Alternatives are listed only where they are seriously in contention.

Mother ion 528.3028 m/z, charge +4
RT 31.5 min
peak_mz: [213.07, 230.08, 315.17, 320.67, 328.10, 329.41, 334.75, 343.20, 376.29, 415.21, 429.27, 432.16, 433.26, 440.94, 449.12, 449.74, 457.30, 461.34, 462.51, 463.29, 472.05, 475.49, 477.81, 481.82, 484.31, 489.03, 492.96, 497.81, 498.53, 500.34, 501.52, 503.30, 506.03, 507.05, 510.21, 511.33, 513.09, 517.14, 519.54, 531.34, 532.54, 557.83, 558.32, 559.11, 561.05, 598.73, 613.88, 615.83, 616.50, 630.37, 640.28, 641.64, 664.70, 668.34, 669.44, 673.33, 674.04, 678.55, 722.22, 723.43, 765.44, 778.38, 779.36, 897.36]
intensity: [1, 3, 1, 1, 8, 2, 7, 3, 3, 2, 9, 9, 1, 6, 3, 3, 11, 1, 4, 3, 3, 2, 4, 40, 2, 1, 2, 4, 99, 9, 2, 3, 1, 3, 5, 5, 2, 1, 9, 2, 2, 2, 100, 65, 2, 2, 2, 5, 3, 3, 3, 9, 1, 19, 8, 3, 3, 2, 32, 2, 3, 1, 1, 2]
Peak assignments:
mz,ion
558.32,y10^2+
498.53,b7^2+
481.82,y13^3+ or b11^3+
722.22,y13^2+ or b11^2+
668.34,b4 or y6
432.16,b2
519.54,b12^3+
615.83,y11^2+
503.30,a3
433.26,b2 iso1
Putative IDs:
- (+229.16)-MAVHPDDPPRPILGLPR [0.99]
Molecular formula: C92[13C]4H157N26[15N]O24S | Precursor mass error: +4.8 ppm | Cleavages seen: 4 of 16 | Organism: Escherichia coli | Precursor neutral mass: 2109.182 Da

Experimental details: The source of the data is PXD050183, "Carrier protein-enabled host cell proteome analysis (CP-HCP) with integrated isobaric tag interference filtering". organism=Escherichia coli. Conditions of this sample: strain: DH5-alpha; material: cell lysate digest; medium: LB broth. The protease here was trypsin. Precursors were fragmented using CID; instrument: Orbitrap Fusion. Expect fragment mass errors of up to 0.5 m/z.